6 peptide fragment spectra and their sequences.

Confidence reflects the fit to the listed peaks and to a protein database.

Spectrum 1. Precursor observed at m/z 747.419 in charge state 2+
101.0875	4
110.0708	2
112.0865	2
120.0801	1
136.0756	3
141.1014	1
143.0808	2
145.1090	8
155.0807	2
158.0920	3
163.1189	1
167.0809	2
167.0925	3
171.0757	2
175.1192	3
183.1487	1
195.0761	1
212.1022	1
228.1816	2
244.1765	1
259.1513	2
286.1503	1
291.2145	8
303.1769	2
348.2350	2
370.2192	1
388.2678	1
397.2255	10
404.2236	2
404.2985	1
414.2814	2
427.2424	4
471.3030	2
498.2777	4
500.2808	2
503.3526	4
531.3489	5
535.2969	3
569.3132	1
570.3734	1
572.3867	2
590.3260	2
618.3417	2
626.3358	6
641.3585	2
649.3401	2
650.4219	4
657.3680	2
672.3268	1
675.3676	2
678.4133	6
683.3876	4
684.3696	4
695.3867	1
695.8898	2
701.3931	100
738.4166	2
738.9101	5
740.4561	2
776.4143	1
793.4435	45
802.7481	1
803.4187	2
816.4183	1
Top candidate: [+144.1021]-NK[+144.1021]FDPSLTQR
Confidence: 0.99
Bond coverage: 7 of 9
Fragment assignments:
701.3931  y6
793.4435  b4
145.1090  intact tag
678.4133  b3
531.3489  b2
738.9101  precursor-NH3++
684.3696  y6-NH3
650.4219  a3
683.3876  y6-H2O
503.3526  a2
175.1192  y1
535.2969  int. K[+144.1021]FD
158.0920  y1-NH3
404.2236  y3
738.4166  precursor-H2O++
618.3417  y9++
259.1513  b1
112.0865  imm(R-NH3)
500.2808  y4-NH3
303.1769  y2
120.0801  imm(F)
776.4143  b4-NH3
286.1503  y2-NH3
816.4183  y7

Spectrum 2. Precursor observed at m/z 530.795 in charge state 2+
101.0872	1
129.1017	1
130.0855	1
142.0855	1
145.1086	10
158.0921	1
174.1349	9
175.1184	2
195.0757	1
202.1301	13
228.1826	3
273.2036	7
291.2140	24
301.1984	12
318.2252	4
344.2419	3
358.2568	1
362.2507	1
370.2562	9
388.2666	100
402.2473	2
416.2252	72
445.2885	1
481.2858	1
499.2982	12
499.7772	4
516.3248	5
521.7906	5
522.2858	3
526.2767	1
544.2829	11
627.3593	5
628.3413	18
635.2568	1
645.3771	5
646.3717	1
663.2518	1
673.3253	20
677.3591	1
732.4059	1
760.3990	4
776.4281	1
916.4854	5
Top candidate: [+144.1021]-GVDQEPK[+144.1021]
Confidence: 0.99
Bond coverage: 6 of 6
Fragment assignments:
388.2666  y2
416.2252  b3
291.2140  y1
673.3253  b5
628.3413  y4-NH3
202.1301  b1
499.2982  y3-H2O
301.1984  b2
544.2829  b4
145.1086  intact tag
370.2562  y2-H2O
174.1349  a1
273.2036  a2
521.7906  precursor-H2O++
627.3593  y4-H2O
760.3990  y5
522.2858  precursor-NH3++
526.2767  b4-H2O

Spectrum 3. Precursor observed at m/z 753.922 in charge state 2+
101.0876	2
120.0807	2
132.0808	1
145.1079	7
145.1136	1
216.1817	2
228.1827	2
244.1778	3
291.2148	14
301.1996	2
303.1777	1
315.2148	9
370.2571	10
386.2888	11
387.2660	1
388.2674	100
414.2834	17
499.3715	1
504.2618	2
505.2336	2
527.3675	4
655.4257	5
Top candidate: [+144.1021]-VAVIQFSDDPK[+144.1021]
Confidence: 0.99
Bond coverage: 7 of 10
Fragment assignments:
388.2674  y2
414.2834  b3
291.2148  y1
386.2888  a3
370.2571  y2-H2O
315.2148  b2
145.1079  intact tag
655.4257  b5
527.3675  b4
244.1778  b1
120.0807  imm(F)
216.1817  a1
499.3715  a4

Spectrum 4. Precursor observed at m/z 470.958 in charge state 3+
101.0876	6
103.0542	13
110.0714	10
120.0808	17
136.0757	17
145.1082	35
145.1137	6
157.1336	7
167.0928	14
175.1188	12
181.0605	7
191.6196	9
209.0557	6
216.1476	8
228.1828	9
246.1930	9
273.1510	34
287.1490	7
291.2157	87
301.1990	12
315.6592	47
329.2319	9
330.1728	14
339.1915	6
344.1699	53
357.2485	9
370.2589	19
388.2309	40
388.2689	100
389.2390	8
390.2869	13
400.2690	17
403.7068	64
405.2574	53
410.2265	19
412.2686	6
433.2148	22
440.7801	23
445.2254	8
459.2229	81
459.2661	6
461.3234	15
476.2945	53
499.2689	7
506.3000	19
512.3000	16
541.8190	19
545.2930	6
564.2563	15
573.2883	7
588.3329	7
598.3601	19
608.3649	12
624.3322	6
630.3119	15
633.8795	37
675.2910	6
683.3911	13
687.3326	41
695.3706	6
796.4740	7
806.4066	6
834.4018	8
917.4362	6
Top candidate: [+144.1021]-ALAMGYK[+144.1021]PK[+144.1021]
Confidence: 0.99
Bond coverage: 7 of 8
Fragment assignments:
388.2689  y2
291.2157  y1
145.1082  intact tag
440.7801  y5++
506.3000  y6++
541.8190  y7++
370.2589  y2-H2O
598.3601  y8++
400.2690  b3
136.0757  imm(Y)
512.3000  b7++
329.2319  b2
216.1476  b1
588.3329  b5
412.2686  y4++
624.3322  int. MGYK[+144.1021]

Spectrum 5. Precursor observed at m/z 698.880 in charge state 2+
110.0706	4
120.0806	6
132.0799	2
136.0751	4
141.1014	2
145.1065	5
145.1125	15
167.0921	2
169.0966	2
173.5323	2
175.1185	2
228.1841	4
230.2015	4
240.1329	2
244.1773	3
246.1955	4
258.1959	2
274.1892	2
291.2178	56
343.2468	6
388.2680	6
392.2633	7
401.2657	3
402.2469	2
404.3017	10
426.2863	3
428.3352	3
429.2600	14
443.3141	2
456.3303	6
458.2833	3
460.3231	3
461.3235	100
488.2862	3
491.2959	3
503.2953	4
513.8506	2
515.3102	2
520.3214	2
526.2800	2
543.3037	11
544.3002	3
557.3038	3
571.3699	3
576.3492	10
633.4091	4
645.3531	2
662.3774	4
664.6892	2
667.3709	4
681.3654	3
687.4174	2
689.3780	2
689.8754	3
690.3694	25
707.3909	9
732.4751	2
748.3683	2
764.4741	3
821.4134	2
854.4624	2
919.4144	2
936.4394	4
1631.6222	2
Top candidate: [+144.1021]-IGNNFMDGLK[+144.1021]
Confidence: 0.99
Bond coverage: 8 of 9
Fragment assignments:
461.3235  y3
291.2178  y1
690.3694  b5
429.2600  b3
543.3037  b4
404.3017  y2
576.3492  y4
707.3909  y5
120.0806  imm(F)
662.3774  a5
936.4394  b7
230.2015  a1
401.2657  a3
689.8754  precursor-H2O++
274.1892  y1-NH3
443.3141  y3-H2O
258.1959  b1
854.4624  y6
526.2800  b4-NH3
919.4144  b7-NH3
821.4134  b6
689.3780  y5-H2O
515.3102  a4

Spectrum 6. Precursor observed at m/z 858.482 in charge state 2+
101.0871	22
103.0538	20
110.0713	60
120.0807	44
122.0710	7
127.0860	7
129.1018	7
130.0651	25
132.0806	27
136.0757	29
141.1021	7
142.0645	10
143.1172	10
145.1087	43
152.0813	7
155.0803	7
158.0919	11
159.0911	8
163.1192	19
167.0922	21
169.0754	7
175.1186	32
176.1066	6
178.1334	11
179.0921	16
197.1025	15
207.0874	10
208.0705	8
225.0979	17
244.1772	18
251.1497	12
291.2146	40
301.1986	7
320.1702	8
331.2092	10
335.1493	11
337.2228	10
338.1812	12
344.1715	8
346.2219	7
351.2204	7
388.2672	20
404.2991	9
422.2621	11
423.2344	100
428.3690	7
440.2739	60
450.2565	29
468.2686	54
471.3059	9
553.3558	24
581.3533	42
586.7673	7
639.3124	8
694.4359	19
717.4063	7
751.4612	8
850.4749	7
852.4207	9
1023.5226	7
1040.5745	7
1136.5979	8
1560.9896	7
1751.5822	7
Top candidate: [+144.1021]-VSHLLGINVTDFTR
Confidence: 0.99
Bond coverage: 10 of 13
Fragment assignments:
423.2344  y3
440.2739  a3
110.0713  imm(H)
468.2686  b3
120.0807  imm(F)
145.1087  intact tag
581.3533  b4
175.1186  y1
450.2565  b3-H2O
553.3558  a4
694.4359  b5
244.1772  b1
225.0979  int. SH
197.1025  int. SH-CO
251.1497  int. HL
338.1812  int. SHL
158.0919  y1-NH3
207.0874  int. SH-H2O
331.2092  b2
852.4207  y7
751.4612  b6
639.3124  y5
320.1702  int. SHL-H2O

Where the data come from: Organism of origin: Homo sapiens. The sample: material: brain vessel tissue; groups in itraq mix: control and three intracranial aneurysm subgroups (pooled). Proteins were subjected to digestion with trypsin. Fragmentation was carried out by HCD, with LTQ Orbitrap as the instrument.